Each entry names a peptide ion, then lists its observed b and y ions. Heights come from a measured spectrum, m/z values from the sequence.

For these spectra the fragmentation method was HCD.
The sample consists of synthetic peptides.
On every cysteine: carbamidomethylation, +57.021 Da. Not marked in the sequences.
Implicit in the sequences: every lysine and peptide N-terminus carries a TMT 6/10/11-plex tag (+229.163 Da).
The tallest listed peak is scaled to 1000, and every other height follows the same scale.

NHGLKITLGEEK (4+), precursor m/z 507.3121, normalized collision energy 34
```text
241.140 / 420 <b2^2>
269.650 / 600 <b3^2>
317.684 / 30 <y3^2>
326.192 / 210 <b4^2>
336.883 / 1000 <b5^3>
344.213 / 210 <b1>
374.578 / 150 <b6^3>
376.276 / 470 <y1>
408.261 / 50 <b7^3>
445.955 / 30 <b8^3>
464.962 / 30 <b9^3>
481.272 / 100 <b2>
504.821 / 420 <b5^2>
505.318 / 560 <y2>
538.294 / 230 <b3>
561.363 / 140 <b6^2>
611.887 / 160 <b7^2>
634.361 / 160 <y3>
651.378 / 30 <b4>
688.432 / 80 <y8^2>
691.382 / 650 <y4>
696.940 / 60 <b9^2>
744.974 / 30 <y9^2>
761.461 / 40 <b10^2>
773.484 / 10 <y10^2>
804.466 / 210 <y5>
905.514 / 130 <y6>
1018.598 / 20 <y7>
```

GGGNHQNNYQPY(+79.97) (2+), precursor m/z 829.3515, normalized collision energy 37
```text
262.048 / 30 <y1>
359.100 / 1000 <y2>
390.701 / 100 <b6^2>
401.235 / 60 <b3>
447.723 / 110 <b7^2>
504.744 / 190 <b8^2>
515.278 / 550 <b4>
586.276 / 160 <b9^2>
650.305 / 40 <b10^2>
652.336 / 860 <b5>
780.395 / 430 <b6>
894.438 / 50 <b7>
1008.481 / 100 <b8>
1171.544 / 60 <b9>
1299.603 / 70 <b10>
```

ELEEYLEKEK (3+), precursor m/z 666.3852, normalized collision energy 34
```text
359.213 / 590 <b1>
376.276 / 520 <y1>
431.792 / 910 <y3^2>
472.297 / 210 <b2>
496.313 / 260 <y4^2>
505.318 / 320 <y2>
552.855 / 260 <y5^2>
601.339 / 410 <b3>
634.387 / 740 <y6^2>
698.908 / 650 <y7^2>
730.382 / 540 <b4>
746.919 / 360 <b8^2>
763.429 / 640 <y8^2>
811.440 / 580 <b9^2>
819.971 / 1000 <y9^2>
862.576 / 80 <y3>
893.445 / 310 <b5>
991.619 / 130 <y4>
1006.529 / 180 <b6>
1104.703 / 60 <y5>
1135.572 / 300 <b7>
1267.766 / 50 <y6>
```

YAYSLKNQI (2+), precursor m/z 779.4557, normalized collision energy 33
```text
260.160 / 20 <y2>
374.203 / 30 <y3>
393.234 / 810 <b1>
464.271 / 610 <b2>
592.858 / 560 <b6^2>
627.334 / 370 <b3>
649.879 / 500 <b7^2>
713.908 / 1000 <b8^2>
731.461 / 330 <y4>
827.450 / 150 <b5>
844.545 / 150 <y5>
931.577 / 310 <y6>
1094.641 / 270 <y7>
1165.678 / 350 <y8>
1184.708 / 30 <b6>
1298.751 / 20 <b7>
```

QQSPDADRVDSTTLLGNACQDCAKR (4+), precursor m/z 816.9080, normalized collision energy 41
```text
175.119 / 790 <y1>
302.211 / 60 <y3^2>
358.229 / 620 <b1>
382.226 / 1000 <y4^2>
439.739 / 70 <y5^2>
486.287 / 480 <b2>
532.377 / 60 <y2>
564.286 / 150 <b8^2>
573.319 / 620 <b3>
583.784 / 100 <y7^2>
613.820 / 50 <b9^2>
619.303 / 80 <y8^2>
671.333 / 720 <b10^2>
676.324 / 120 <y9^2>
704.835 / 310 <y10^2>
714.849 / 50 <b11^2>
761.377 / 240 <y11^2>
763.445 / 310 <y4>
765.373 / 240 <b12^2>
785.399 / 880 <b5>
815.897 / 290 <b13^2>
817.919 / 130 <y12^2>
827.411 / 240 <y20^3>
868.443 / 170 <y13^2>
872.439 / 350 <b14^2>
878.472 / 180 <y5>
918.967 / 110 <y14^2>
928.981 / 120 <b15^2>
957.492 / 180 <b16^2>
962.483 / 180 <y15^2>
971.463 / 310 <b7>
1006.530 / 120 <y6>
1014.513 / 210 <b17^2>
1019.996 / 80 <y16^2>
1030.838 / 70 <b24^3>
1069.530 / 90 <y17^2>
1147.581 / 100 <y18^2>
1166.561 / 170 <y7>
1237.598 / 120 <y8>
1408.662 / 290 <y10>
1521.746 / 110 <y11>
```

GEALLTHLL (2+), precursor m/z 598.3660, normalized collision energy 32
```text
245.186 / 60 <y2>
382.245 / 160 <y3>
416.234 / 20 <b2>
476.277 / 1000 <b7^2>
483.293 / 50 <y4>
487.271 / 50 <b3>
532.819 / 350 <b8^2>
600.355 / 160 <b4>
713.440 / 210 <b5>
814.487 / 520 <b6>
951.546 / 30 <b7>
```

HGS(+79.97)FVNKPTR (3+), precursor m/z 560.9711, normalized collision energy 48
```text
175.119 / 1000 <y1>
184.118 / 220 <b1^2>
212.629 / 50 <b2^2>
276.167 / 80 <y2>
365.742 / 80 <y4^2>
367.229 / 500 <b1>
373.219 / 490 <y3>
422.764 / 40 <y5^2>
424.251 / 110 <b2>
545.832 / 80 <y7^2>
730.477 / 50 <y4>
844.520 / 160 <y5>
943.589 / 50 <y6>
1090.657 / 30 <y7>
```

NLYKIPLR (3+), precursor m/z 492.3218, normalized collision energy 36
```text
175.119 / 850 <y1>
344.213 / 170 <b1>
385.256 / 160 <y3>
428.303 / 30 <y5^2>
457.297 / 190 <b2>
489.313 / 1000 <b4^2>
498.340 / 70 <y4>
509.834 / 70 <y6^2>
545.855 / 900 <b5^2>
566.376 / 130 <y7^2>
594.381 / 70 <b6^2>
620.361 / 90 <b3>
650.923 / 410 <b7^2>
855.598 / 30 <y5>
977.618 / 40 <b4>
1018.661 / 30 <y6>
1131.745 / 10 <y7>
```

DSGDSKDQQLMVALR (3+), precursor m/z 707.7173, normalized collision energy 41
```text
175.119 / 1000 <y1>
288.203 / 100 <y2>
345.197 / 310 <b1>
359.240 / 80 <y3>
432.229 / 80 <b2>
458.309 / 90 <y4>
489.251 / 60 <b3>
524.787 / 190 <b6^2>
582.301 / 570 <b7^2>
589.349 / 120 <y5>
604.278 / 530 <b4>
646.330 / 320 <b8^2>
691.310 / 60 <b5>
702.433 / 120 <y6>
710.359 / 660 <b9^2>
715.921 / 30 <y10^2>
759.437 / 290 <y11^2>
766.901 / 380 <b10^2>
816.951 / 20 <y12^2>
830.492 / 610 <y7>
832.422 / 250 <b11^2>
845.461 / 40 <y13^2>
881.956 / 60 <b12^2>
888.977 / 120 <y14^2>
958.550 / 470 <y8>
974.017 / 100 <b14^2>
1073.577 / 80 <y9>
```

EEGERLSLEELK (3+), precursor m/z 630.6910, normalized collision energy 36
```text
359.213 / 333 <b1>
376.276 / 1000 <y1>
415.714 / 733 <b5^2>
472.256 / 33 <b6^2>
488.255 / 367 <b2>
489.360 / 933 <y2>
515.772 / 200 <b7^2>
545.277 / 133 <b3>
572.314 / 167 <b8^2>
608.877 / 467 <y8^2>
618.402 / 933 <y3>
636.835 / 767 <b9^2>
674.319 / 433 <b4>
701.357 / 967 <b10^2>
701.909 / 733 <y10^2>
747.445 / 700 <y4>
757.899 / 333 <b11^2>
766.430 / 567 <y11^2>
860.529 / 300 <y5>
947.561 / 333 <y6>
1060.645 / 233 <y7>
1272.663 / 67 <b9>
1401.706 / 100 <b10>
1514.790 / 33 <b11>
```

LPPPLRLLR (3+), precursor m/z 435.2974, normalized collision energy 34
```text
175.119 / 270 <y1>
279.198 / 20 <y4^2>
288.203 / 30 <y2>
343.254 / 1000 <b1>
384.266 / 40 <y6^2>
401.287 / 80 <y3>
432.793 / 90 <y7^2>
440.307 / 80 <b2>
452.303 / 90 <b6^2>
481.319 / 680 <y8^2>
508.845 / 30 <b7^2>
565.387 / 70 <b8^2>
767.525 / 10 <y6>
864.578 / 20 <y7>
```

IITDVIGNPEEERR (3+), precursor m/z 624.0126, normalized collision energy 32
```text
166.114 / 620 <y2^2>
175.119 / 260 <y1>
230.635 / 180 <y3^2>
295.156 / 130 <y4^2>
331.220 / 90 <y2>
343.254 / 170 <b1>
408.204 / 340 <y6^2>
456.338 / 110 <b2>
460.263 / 40 <y3>
465.225 / 80 <y7^2>
493.736 / 130 <y8^2>
550.278 / 80 <y9^2>
557.386 / 50 <b3>
589.305 / 50 <y4>
599.812 / 800 <y10^2>
657.326 / 20 <y11^2>
672.413 / 1000 <b4>
707.850 / 80 <y12^2>
764.392 / 180 <y13^2>
771.481 / 620 <b5>
815.401 / 150 <y6>
848.459 / 150 <b13^2>
884.565 / 120 <b6>
929.444 / 30 <y7>
941.587 / 140 <b7>
986.465 / 90 <y8>
1055.630 / 150 <b8>
1099.549 / 20 <y9>
1281.725 / 20 <b10>
1410.768 / 20 <b11>
1539.810 / 50 <b12>
```